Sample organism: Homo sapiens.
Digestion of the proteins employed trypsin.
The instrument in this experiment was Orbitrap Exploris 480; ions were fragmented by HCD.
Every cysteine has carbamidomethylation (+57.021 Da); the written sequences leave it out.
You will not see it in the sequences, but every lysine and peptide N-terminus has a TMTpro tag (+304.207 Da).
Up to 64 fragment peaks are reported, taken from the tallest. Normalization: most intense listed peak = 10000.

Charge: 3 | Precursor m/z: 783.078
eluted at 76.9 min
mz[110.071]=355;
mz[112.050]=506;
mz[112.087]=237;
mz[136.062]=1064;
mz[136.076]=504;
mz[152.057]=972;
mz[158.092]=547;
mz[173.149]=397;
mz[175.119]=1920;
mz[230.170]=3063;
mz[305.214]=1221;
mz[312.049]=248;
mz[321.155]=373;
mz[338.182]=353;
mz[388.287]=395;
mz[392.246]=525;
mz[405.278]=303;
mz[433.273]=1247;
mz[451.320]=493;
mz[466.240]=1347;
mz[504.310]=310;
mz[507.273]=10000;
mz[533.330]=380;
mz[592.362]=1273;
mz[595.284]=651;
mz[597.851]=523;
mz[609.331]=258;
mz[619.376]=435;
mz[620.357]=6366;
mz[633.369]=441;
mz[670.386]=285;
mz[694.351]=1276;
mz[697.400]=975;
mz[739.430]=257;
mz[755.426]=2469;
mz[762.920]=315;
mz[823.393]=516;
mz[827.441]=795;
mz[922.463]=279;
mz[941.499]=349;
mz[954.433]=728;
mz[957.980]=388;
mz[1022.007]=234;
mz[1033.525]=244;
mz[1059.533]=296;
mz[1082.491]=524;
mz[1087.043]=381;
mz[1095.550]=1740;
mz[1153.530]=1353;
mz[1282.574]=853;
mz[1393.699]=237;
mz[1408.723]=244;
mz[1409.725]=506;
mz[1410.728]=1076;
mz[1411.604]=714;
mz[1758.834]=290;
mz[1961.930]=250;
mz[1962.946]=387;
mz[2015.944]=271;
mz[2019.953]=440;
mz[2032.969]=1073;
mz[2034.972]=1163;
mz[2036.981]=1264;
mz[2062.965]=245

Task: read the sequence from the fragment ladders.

With a charge of 3+, the precursor at m/z 783.078 amounts to 2346.212 Da as a neutral molecule.

y series, read from the C-terminus, starting from water plus a proton (19.018):
y1 175.119: +156.101 = R
y2 338.182: +163.063 = Y
y3 466.240: +128.058 = Q
y4 595.284: +129.044 = E
y5 694.351: +99.067 = V
y6 823.393: +129.042 = E
y7 954.433: +131.040 = M
y8 1082.491: +128.058 = Q
y9 1153.530: +71.039 = A
y10 1282.574: +129.044 = E
y11 1411.604: +129.030 = E
Delta mass, final y ion to intact peptide (MH+): 935.62 = a gap, left open

b ladder from the N-terminus, baseline proton = 1.007:
b1 433.273: +432.266 = Q with the terminal +304.21
b2 504.310: +71.037 = A

Between the cleavages of b 504.310 and y 1411.604, by the precursor mass: 432.31 = K(+304.21)

Matched peptide: QAKEEAQMEVEQYR. Calculated mass: 2346.213 Da.

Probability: 99%
Explained peaks:
m/z 175.119: y1+
m/z 1153.530: y9+
m/z 466.240: y3+
m/z 694.351: y5+
m/z 433.273: b1+
m/z 305.214: tag ion
m/z 697.400: b7++
m/z 1282.574: y10+
m/z 827.441: b9++
m/z 954.433: y7+
m/z 1411.604: y11+
m/z 595.284: y4+
m/z 158.092: y1-NH3+
m/z 1082.491: y8+
m/z 597.851: b5++
m/z 823.393: y6+
m/z 136.076: imm. Y
m/z 633.369: b6++
m/z 957.980: y13++
m/z 533.330: b4++
m/z 321.155: y2-NH3+
m/z 338.182: y2+
m/z 941.499: b11++
m/z 762.920: b8++
m/z 504.310: b2+
m/z 405.278: a1+
m/z 922.463: y12++
m/z 112.087: imm. R-NH3